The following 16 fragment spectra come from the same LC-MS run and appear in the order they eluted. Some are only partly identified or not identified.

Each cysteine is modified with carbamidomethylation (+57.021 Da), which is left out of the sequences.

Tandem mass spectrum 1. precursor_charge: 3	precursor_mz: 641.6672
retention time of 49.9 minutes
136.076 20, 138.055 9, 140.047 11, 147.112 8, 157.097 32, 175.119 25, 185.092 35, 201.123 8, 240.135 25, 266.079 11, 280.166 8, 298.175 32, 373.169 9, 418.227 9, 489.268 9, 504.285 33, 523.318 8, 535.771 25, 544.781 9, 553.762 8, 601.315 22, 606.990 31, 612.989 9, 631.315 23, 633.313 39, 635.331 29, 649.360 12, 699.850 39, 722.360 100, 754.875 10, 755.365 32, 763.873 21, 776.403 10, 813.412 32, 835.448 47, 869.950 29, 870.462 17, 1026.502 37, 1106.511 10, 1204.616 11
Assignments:
a2+	157.097
y1+	175.119
b2+	185.092
internal LS	201.123
b3-H2O+	280.166
b3+	298.175
y7++	418.227
y4+	504.285
b11-H2O++	535.771
b11++	544.781
b12++	601.315
y12++	631.315
y5+	635.331
y13++	699.850
y6+	722.360
y14-H2O++	754.875
y14-NH3++	755.365
y14++	763.873
b8+	776.403
y15++	813.412
y7+	835.448
y16++	869.950
y11+	1204.616
Sequence: SPLVQHGGPSQLSMSNKR
Chance of being right: 0.99
Calculated monoisotopic mass: 1921.9792 Da
Bonds covered: 12 of 17
Species: Nematostella vectensis
Observed mass: 1921.980 Da

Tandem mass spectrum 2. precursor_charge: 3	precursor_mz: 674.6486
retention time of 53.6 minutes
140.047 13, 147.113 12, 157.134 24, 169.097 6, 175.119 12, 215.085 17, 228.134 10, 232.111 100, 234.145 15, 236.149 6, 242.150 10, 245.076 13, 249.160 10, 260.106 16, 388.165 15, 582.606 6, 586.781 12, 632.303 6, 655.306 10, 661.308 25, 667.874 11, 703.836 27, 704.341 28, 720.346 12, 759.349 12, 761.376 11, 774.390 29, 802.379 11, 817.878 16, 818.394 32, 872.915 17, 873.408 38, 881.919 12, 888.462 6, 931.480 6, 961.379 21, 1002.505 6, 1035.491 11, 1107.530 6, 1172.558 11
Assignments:
y1+	147.113
internal VQ	228.134
a2+	232.111
y2+	234.145
b2+	260.106
b3+	388.165
y10++	586.781
y11++	655.306
y12++	703.836
y12++ isotope	704.341
y13-H2O++	759.349
y15-H2O++	872.915
y15-NH3++	873.408
y15++	881.919
y9+	1035.491
y10+	1172.558
Sequence: CVQVEPHHGEVWCAVSK
Chance of being right: 0.99
Calculated monoisotopic mass: 2020.9248 Da
Bonds covered: 8 of 16
Species: Nematostella vectensis
Observed mass: 2020.924 Da

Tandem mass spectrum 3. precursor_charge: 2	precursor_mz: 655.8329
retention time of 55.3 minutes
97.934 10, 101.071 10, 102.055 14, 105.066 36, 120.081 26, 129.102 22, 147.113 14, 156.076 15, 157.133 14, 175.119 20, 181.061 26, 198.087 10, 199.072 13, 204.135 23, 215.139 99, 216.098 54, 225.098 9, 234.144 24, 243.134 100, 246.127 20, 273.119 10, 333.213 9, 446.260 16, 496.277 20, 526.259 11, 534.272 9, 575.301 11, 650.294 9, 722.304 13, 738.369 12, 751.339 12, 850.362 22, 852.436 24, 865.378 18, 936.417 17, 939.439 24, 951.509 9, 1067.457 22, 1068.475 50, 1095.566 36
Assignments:
Imm-Q	101.071
y1-H2O+	129.102
y1+	147.113
b2-H2O+	198.087
b2-NH3+	199.072
b2+	216.098
y2+	234.144
b3+	273.119
y3+	333.213
y4+	496.277
y8+	951.509
y10+	1095.566
Sequence: SQGSVDQIYVSK
Chance of being right: 0.99
Calculated monoisotopic mass: 1309.6514 Da
Bonds covered: 7 of 11
Species: Nematostella vectensis
Observed mass: 1309.651 Da

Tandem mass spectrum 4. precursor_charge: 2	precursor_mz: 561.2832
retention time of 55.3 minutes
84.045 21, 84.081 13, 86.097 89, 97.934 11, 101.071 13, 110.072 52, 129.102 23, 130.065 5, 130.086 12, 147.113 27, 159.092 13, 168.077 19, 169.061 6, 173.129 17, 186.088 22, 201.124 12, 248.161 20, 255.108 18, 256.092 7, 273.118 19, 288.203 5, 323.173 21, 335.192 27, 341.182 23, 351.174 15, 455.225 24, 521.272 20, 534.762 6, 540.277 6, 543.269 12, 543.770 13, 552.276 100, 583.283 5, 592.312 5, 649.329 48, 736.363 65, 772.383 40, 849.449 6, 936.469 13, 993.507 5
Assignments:
Imm-Q-NH3	84.045
Imm-K-NH3	84.081
Imm-L/I	86.097
a1+	101.071
y1-H2O+	129.102
y1-NH3+	130.086
y1+	147.113
Imm-W	159.092
b2-H2O+	168.077
b2-NH3+	169.061
internal SL-CO	173.129
b2+	186.088
internal SL	201.124
y2+	248.161
b3-H2O+	255.108
b3-NH3+	256.092
b3+	273.118
y3+	335.192
b5-H2O+	455.225
y4+	521.272
prec-H2O++	552.276
b7-H2O+	583.283
y5+	592.312
y6+	649.329
y7+	736.363
y8+	849.449
y9+	936.469
y10+	993.507
Sequence: QGSLSGAWSTK
Chance of being right: 0.99
Calculated monoisotopic mass: 1120.5513 Da
Bonds covered: 10 of 10
Species: Nematostella vectensis
Observed mass: 1120.552 Da

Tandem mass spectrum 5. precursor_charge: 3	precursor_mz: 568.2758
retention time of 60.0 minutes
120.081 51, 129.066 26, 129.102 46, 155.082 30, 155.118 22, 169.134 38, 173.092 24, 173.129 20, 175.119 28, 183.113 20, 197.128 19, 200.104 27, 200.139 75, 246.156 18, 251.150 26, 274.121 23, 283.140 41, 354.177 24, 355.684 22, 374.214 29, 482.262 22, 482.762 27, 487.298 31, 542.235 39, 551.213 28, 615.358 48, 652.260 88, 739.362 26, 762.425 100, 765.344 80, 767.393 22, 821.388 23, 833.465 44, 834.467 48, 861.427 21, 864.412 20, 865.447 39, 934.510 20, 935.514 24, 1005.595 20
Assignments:
Imm-F	120.081
y1-H2O+	129.102
b5+	542.235
y4+	551.213
y5+	652.260
y6+	765.344
b8-H2O+	821.388
y7+	864.412
Sequence: FEGHAPVTVITCEDK
Chance of being right: 0.90
Calculated monoisotopic mass: 1701.8032 Da
Bonds covered: 5 of 14
Species: Nematostella vectensis
Observed mass: 1701.806 Da

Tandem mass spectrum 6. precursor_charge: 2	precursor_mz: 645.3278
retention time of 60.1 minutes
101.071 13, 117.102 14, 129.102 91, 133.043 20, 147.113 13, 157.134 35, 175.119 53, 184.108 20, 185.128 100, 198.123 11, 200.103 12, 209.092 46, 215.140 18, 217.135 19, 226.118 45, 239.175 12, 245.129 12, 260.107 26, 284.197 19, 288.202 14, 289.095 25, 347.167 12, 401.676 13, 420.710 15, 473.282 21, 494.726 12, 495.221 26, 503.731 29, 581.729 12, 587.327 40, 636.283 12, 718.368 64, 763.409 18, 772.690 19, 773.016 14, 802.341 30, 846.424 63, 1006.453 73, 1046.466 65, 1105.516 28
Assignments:
Imm-Q	101.071
Imm-C(cam)	133.043
a2+	157.134
y1+	175.119
b2+	185.128
internal VC	260.107
b3+	284.197
y2+	288.202
internal CQ	289.095
y4+	473.282
y8-NH3++	495.221
y8++	503.731
y5+	587.327
y6+	718.368
y7+	846.424
y8+	1006.453
y9+	1105.516
Sequence: IAVCQMNGQLR
Chance of being right: 0.99
Calculated monoisotopic mass: 1288.6380 Da
Bonds covered: 8 of 10
Species: Nematostella vectensis
Observed mass: 1288.641 Da

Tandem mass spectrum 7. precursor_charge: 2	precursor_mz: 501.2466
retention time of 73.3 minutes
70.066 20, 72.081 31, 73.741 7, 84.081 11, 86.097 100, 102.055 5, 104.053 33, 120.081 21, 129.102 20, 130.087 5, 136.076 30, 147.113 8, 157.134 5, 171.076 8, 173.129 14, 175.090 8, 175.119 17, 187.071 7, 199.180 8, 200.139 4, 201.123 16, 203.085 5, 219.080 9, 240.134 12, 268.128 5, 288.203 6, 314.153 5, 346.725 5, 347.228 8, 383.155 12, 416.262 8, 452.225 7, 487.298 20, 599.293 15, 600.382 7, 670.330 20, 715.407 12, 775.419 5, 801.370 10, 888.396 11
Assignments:
Imm-L/I	86.097
Imm-Y	136.076
y1+	175.119
a3+	200.139
y7+	888.396
Sequence: LGGWYSYR
Chance of being right: 0.65
Competing matches: VTYWYGGR - 0.05; none of these - 0.30
Observed mass: 1000.479 Da

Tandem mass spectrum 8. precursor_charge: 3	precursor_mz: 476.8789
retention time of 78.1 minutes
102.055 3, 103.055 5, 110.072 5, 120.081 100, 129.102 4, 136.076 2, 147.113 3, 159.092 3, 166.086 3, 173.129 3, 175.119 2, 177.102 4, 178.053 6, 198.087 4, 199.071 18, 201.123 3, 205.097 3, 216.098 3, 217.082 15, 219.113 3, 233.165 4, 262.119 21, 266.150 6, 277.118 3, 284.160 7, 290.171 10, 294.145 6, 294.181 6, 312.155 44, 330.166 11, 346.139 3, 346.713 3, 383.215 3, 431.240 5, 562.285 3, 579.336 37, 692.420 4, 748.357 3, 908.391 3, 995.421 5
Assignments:
Imm-H	110.072
Imm-F	120.081
y1-H2O+	129.102
y1+	147.113
Imm-W	159.092
a2+	177.102
internal GGT-H2O	198.087
b2+	205.097
internal GGT	216.098
b3+	262.119
y2+	294.181
y3+	431.240
y4+	562.285
y5+	748.357
y6+	908.391
y7+	995.421
Sequence: FGGTASCWMHFK
Chance of being right: 0.99
Calculated monoisotopic mass: 1427.6115 Da
Bonds covered: 9 of 11
Species: Nematostella vectensis
Observed mass: 1427.615 Da

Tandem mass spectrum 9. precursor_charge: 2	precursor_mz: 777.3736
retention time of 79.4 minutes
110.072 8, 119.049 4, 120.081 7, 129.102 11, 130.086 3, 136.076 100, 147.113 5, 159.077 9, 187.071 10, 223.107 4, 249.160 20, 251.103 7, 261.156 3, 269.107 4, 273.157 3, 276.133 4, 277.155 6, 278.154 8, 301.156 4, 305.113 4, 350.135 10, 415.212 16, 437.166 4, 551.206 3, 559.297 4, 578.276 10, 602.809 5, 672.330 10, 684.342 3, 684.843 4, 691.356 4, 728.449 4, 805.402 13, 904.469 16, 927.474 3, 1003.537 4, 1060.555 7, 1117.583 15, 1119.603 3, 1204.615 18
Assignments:
Imm-H	110.072
y1-H2O+	129.102
y1-NH3+	130.086
Imm-Y	136.076
y1+	147.113
a2+	159.077
b2+	187.071
internal YS-CO	223.107
internal LY-CO	249.160
internal YS	251.103
internal HM	269.107
internal LY	277.155
y2+	278.154
b3+	350.135
y3+	415.212
b4+	437.166
b6+	551.206
y10++	559.297
y4+	578.276
y11++	602.809
y12++	684.342
y12++ isotope	684.843
y5+	691.356
y6+	805.402
y7+	904.469
y8+	1003.537
y9+	1060.555
y10+	1117.583
y11+	1204.615
Sequence: DAYSGGVVNLYHMK
Chance of being right: 0.99
Calculated monoisotopic mass: 1552.7344 Da
Bonds covered: 12 of 13
Species: Nematostella vectensis
Observed mass: 1552.733 Da

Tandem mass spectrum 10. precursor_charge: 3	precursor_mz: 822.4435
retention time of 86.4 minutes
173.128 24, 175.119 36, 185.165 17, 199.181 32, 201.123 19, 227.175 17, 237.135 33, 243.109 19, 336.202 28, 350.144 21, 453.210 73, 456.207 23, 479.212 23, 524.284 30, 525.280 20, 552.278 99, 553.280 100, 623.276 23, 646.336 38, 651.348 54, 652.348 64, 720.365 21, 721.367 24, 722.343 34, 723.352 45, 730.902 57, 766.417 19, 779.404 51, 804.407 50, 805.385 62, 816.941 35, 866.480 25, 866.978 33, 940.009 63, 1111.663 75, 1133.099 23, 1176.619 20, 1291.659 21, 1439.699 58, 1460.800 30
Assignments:
a2+	173.128
b2+	201.123
internal PHD	350.144
b5-H2O+	456.207
y14++	730.902
y15++	766.417
b16++	805.385
y16++	816.941
y17++	866.480
y17++ isotope	866.978
y18++	940.009
y11+	1111.663
y22++	1133.099
y23++	1176.619
y14+	1460.800
Sequence: ISGDTIFVTAPHDPTGGIIGVNRK
Chance of being right: 0.90
Calculated monoisotopic mass: 2464.3074 Da
Bonds covered: 9 of 23
Species: Nematostella vectensis
Observed mass: 2464.309 Da

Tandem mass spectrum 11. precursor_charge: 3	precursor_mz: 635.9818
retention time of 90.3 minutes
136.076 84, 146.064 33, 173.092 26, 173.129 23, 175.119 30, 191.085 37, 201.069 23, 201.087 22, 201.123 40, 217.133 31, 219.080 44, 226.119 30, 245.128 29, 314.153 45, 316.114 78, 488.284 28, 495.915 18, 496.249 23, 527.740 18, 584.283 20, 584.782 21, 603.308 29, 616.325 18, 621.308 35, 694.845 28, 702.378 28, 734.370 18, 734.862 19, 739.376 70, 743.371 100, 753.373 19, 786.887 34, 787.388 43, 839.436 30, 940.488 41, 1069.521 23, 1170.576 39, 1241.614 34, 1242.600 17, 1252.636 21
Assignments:
a2+	173.092
y1+	175.119
b2+	201.087
b3+	316.114
y13++	739.376
y11+	1252.636
Sequence: AEDIPQMDSGFIEGIKR
Chance of being right: 0.90
Calculated monoisotopic mass: 1904.9302 Da
Bonds covered: 5 of 16
Species: Nematostella vectensis
Observed mass: 1904.924 Da

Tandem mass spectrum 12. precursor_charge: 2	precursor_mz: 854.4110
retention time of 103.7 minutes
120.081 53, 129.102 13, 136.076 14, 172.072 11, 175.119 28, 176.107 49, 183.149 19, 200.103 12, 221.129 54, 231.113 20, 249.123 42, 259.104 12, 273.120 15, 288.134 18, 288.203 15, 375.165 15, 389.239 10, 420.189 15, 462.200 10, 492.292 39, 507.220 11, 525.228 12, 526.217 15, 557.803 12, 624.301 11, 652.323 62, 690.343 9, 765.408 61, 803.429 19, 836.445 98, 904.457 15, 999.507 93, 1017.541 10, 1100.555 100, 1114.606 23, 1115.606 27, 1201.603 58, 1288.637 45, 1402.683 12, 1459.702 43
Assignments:
Imm-F	120.081
Imm-Y	136.076
internal GN	172.072
y1+	175.119
a2+	221.129
b2-H2O+	231.113
b2+	249.123
internal GNS	259.104
internal TGN	273.120
b3-H2O+	288.134
y2+	288.203
b4+	420.189
y4+	492.292
b5+	507.220
y5+	652.323
y6+	765.408
y7+	836.445
y8+	999.507
y9+	1100.555
y10+	1201.603
y11+	1288.637
y12+	1402.683
y13+	1459.702
Sequence: FTGNSTTYALCGFLR
Chance of being right: 0.99
Calculated monoisotopic mass: 1706.8086 Da
Bonds covered: 12 of 14
Species: Nematostella vectensis
Observed mass: 1706.807 Da

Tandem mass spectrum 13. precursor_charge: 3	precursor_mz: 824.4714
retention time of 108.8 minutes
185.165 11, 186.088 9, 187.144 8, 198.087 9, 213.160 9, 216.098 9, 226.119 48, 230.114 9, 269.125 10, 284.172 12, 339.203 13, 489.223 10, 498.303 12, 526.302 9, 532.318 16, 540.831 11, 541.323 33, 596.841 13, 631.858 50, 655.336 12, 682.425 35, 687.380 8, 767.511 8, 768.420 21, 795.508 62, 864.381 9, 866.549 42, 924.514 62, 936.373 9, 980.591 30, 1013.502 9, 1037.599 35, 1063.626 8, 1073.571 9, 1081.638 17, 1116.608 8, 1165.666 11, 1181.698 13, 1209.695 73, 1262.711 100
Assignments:
internal VL-CO	185.165
internal AN	186.088
internal NT-H2O	198.087
internal VL	213.160
internal NT	216.098
internal QP	226.119
internal TQ	230.114
y2+	284.172
internal PQI	339.203
b4+	498.303
y4+	526.302
b10-H2O++	532.318
b10++	541.323
b11-NH3++	596.841
y11++	631.858
y5+	655.336
b6+	682.425
y12-NH3++	687.380
a7+	767.511
y6+	768.420
b7+	795.508
b8+	866.549
y8+	924.514
b9+	980.591
y9+	1037.599
b10-H2O+	1063.626
b10+	1081.638
y10+	1165.666
a11+	1181.698
b11+	1209.695
y11+	1262.711
Sequence: IRLDLAIANTQPQIGVLEELHK
Chance of being right: 0.99
Calculated monoisotopic mass: 2470.3908 Da
Bonds covered: 14 of 21
Species: Nematostella vectensis
Observed mass: 2470.392 Da

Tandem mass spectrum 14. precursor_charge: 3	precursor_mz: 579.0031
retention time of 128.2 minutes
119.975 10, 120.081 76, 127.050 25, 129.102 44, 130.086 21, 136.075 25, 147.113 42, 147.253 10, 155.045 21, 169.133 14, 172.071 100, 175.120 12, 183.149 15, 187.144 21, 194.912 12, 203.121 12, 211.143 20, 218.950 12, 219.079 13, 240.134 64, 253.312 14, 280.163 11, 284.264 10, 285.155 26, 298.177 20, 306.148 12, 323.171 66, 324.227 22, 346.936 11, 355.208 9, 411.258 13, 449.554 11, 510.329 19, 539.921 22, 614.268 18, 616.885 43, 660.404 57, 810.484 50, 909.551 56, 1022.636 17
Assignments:
y1-H2O+	129.102
y1-NH3+	130.086
y1+	147.113
b2-NH3+	155.045
b2+	172.071
internal PL-CO	183.149
internal PL	211.143
internal MS	219.079
internal SPL-H2O	280.163
b3+	285.155
internal SPL	298.177
internal PLL	324.227
y3+	355.208
internal SPLL	411.258
y11++	616.885
y12++	660.404
y7+	810.484
y8+	909.551
y9+	1022.636
Sequence: GNLMSPLLVLQTLAHK
Chance of being right: 0.99
Calculated monoisotopic mass: 1733.9862 Da
Bonds covered: 9 of 15
Species: Nematostella vectensis
Observed mass: 1733.987 Da

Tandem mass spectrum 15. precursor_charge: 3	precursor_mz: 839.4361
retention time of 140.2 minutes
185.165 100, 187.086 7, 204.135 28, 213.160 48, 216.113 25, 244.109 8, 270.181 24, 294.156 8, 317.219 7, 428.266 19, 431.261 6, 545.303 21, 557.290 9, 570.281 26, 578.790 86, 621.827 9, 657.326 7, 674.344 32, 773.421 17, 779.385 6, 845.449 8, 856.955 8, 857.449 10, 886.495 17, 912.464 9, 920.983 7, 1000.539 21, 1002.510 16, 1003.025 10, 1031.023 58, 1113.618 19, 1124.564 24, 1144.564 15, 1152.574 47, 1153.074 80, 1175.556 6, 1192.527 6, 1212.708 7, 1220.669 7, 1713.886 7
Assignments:
a2+	185.165
y2+	204.135
b2+	213.160
internal GW-CO	216.113
internal GW	244.109
b3+	270.181
y3+	317.219
y4+	431.261
y5+	545.303
y6-NH3+	657.326
y6+	674.344
y7+	773.421
y15++	856.955
y15++ isotope	857.449
y8+	886.495
y16-NH3++	912.464
y16++	920.983
y9+	1000.539
y17++	1002.510
y18++	1031.023
y10+	1113.618
y20++	1152.574
y20++ isotope	1153.074
y11+	1212.708
Sequence: VLGWGYQFTDHVLNLVENNIGK
Chance of being right: 0.99
Calculated monoisotopic mass: 2515.2860 Da
Bonds covered: 16 of 21
Species: Nematostella vectensis
Observed mass: 2515.286 Da

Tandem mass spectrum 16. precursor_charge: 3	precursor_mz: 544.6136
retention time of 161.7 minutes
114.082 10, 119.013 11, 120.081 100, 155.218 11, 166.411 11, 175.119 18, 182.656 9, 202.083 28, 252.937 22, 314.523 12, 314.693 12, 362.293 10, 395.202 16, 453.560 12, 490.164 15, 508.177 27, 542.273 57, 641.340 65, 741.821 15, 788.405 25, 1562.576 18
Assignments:
Imm-F	120.081
y1+	175.119
b2+	202.083
y3+	395.202
y4+	542.273
y5+	641.340
y6+	788.405
Sequence: SNVIDAMLFVFGYR
Chance of being right: 0.90
Calculated monoisotopic mass: 1630.8177 Da
Bonds covered: 6 of 13
Species: Nematostella vectensis
Observed mass: 1630.819 Da

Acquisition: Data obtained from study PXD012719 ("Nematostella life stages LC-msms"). The biological source of the sample is Nematostella vectensis. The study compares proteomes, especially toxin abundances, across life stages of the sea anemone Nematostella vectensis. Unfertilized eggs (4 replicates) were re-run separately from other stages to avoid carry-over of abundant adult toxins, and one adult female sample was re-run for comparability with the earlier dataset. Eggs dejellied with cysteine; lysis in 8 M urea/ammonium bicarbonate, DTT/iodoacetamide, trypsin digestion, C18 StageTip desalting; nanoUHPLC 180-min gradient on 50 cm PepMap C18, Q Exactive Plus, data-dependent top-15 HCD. The proteins were cleaved with trypsin. Fragmentation was done with HCD.